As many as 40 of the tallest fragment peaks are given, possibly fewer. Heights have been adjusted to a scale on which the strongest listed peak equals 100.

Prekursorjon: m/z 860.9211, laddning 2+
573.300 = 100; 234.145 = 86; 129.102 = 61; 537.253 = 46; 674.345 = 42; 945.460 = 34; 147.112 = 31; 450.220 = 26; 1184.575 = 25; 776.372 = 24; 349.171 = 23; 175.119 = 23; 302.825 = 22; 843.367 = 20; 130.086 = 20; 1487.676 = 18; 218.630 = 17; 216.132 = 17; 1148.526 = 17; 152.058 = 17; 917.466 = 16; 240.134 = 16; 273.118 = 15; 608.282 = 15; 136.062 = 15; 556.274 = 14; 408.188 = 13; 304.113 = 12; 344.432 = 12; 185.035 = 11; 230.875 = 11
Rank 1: RTVTDTPSSPAASTDSK 99%
Modified residues: none
Precursor error: +0.1 ppm
Cleavages seen: 9 of 16
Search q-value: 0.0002
Precursor neutral mass: 1719.828 Da
Order not fixed by the main ion series: R1-D5, P7-S9, P10-A11
Fragment matches: 147.112 y1+, 234.145 y2+, 349.171 y3+, 450.220 y4+, 537.253 y5+, 608.282 y6+, 776.372 y8+, 1148.526 y12+, 573.300 b5+, 674.345 b6+, 945.460 b9+, 1184.575 b12+, 1487.676 b15+, 129.102 y1-H2O+, 130.086 y1-NH3+, 216.132 y2-H2O+, 556.274 b5-NH3+, 917.466 a9+, 240.134 PAA internal, 304.113 STD internal

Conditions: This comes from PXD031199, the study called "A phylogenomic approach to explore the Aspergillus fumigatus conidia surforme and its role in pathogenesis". Sample details: material: conidial surface peptides (trypsin shaving); medium: potato dextrose agar. The enzyme used for digestion was trypsin. The spectra were recorded on Q Exactive HF.